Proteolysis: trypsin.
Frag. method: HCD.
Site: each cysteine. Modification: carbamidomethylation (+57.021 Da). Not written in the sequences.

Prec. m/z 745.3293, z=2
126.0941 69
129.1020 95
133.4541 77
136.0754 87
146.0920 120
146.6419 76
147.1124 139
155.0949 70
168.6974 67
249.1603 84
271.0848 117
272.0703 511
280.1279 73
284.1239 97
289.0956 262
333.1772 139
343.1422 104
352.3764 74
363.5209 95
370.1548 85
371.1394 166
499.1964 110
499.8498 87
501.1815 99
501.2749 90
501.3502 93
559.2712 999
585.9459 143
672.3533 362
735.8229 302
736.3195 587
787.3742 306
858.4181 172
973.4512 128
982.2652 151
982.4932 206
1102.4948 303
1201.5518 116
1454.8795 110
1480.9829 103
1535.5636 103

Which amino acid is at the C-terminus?
K (lysine).

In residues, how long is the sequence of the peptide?
13 amino acid residues.

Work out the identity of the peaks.
129.1020 y1-H2O; 147.1124 y1; 271.0848 b2-H2O; 272.0703 b2-NH3; 284.1239 internal PEG; 289.0956 b2; 333.1772 y3; 370.1548 b3-H2O; 371.1394 b3-NH3; 499.1964 b4-H2O; 559.2712 y5; 672.3533 y6; 736.3195 p-H2O²⁺; 787.3742 y7; 858.4181 y8; 973.4512 y9; 1102.4948 y10; 1201.5518 y11

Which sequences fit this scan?
QCVEN[Deamidated]ADLPEGEK
Certainty: 99%